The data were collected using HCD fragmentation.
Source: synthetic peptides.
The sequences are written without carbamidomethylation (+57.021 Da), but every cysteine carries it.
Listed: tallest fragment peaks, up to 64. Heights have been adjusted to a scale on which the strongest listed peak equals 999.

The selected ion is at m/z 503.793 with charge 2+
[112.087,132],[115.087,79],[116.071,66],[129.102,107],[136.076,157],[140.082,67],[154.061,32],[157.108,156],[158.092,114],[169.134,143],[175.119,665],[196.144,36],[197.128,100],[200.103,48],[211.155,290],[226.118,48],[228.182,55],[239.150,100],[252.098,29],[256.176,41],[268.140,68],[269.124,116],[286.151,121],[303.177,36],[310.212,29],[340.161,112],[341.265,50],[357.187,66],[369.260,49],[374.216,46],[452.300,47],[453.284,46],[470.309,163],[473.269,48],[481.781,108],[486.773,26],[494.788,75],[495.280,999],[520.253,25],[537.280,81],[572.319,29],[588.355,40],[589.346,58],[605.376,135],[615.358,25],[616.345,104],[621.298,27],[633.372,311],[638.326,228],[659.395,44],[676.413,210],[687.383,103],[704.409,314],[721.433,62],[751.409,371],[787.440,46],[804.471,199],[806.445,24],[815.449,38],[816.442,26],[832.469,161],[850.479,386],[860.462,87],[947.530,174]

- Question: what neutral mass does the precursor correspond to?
  Using (m/z − 1.00728) × 2, the mass is 1005.571 Da.

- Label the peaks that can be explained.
  112.087 -> R-NH3 immonium, 136.076 -> Y immonium, 157.108 -> y1-H2O+, 158.092 -> y1-NH3+, 175.119 -> y1+, 200.103 -> internal AQ, 228.182 -> a2+, 239.150 -> b2-NH3+, 256.176 -> b2+, 286.151 -> y2-NH3+, 303.177 -> y2+, 341.265 -> a3+, 357.187 -> y3-NH3+, 369.260 -> b3+, 374.216 -> y3+, 452.300 -> b4-H2O+, 453.284 -> b4-NH3+, 470.309 -> b4+, 494.788 -> precursor-H2O++, 495.280 -> precursor-NH3++, 520.253 -> y4-NH3+, 537.280 -> y4+, 605.376 -> a5+, 615.358 -> b5-H2O+, 616.345 -> b5-NH3+, 621.298 -> y5-NH3+, 633.372 -> b5+, 638.326 -> y5+, 676.413 -> a6+, 687.383 -> b6-NH3+, 704.409 -> b6+, 751.409 -> y6+, 804.471 -> a7+, 832.469 -> b7+, 850.479 -> y7+

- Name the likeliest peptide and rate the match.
  RVITYAQR - confident, 99%

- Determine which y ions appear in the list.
  y1, y2, y3, y4, y5, y6 and y7.

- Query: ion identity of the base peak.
  m/z 495.280 is labelled precursor-NH3++, which refers to the whole peptide after loss of ammonia.

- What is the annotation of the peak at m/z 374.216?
  Peak at m/z 374.216, assigned y3+: the last 3 residues (AQR), charge 1+.

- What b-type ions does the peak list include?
  b2, b3, b4, b5, b6 and b7.